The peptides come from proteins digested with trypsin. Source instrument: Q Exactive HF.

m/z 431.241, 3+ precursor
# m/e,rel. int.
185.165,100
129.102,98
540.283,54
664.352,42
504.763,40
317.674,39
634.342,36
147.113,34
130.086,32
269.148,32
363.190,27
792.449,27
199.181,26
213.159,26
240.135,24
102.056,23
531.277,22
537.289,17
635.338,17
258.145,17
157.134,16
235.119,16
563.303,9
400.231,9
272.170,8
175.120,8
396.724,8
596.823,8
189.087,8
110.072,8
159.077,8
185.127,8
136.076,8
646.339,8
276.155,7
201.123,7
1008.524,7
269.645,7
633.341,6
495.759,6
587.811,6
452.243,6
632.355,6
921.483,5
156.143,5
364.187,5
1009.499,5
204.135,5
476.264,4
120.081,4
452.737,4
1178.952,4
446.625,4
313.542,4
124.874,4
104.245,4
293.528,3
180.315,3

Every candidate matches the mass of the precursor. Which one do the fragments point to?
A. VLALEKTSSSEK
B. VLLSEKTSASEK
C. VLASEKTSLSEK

VLASEKTSLSEK, choice C. How many b and y ions does each candidate match? 8 for A, 6 for B and 13 for C.

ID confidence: 99%
Peak annotations: y1 (147.113), y2 (276.155), y3 (363.190), y5 (563.303), y6 (664.352), y7 (792.449), y7(2+) (396.724), y8 (921.483), y9 (1008.524), y9(2+) (504.763), y10(2+) (540.283), y11(2+) (596.823), b2 (213.159), y1-H2O (129.102), y1-NH3 (130.086), y2-H2O (258.145), y6-H2O (646.339), y8-H2O(2+) (452.243), y8-NH3(2+) (452.737), y9-H2O(2+) (495.759), y10-H2O(2+) (531.277), y11-H2O(2+) (587.811), a2 (185.165), internal-LA-CO (157.134), internal-AS (159.077), internal-LA (185.127), internal-TS (189.087), internal-SL (201.123), imm(E) (102.056)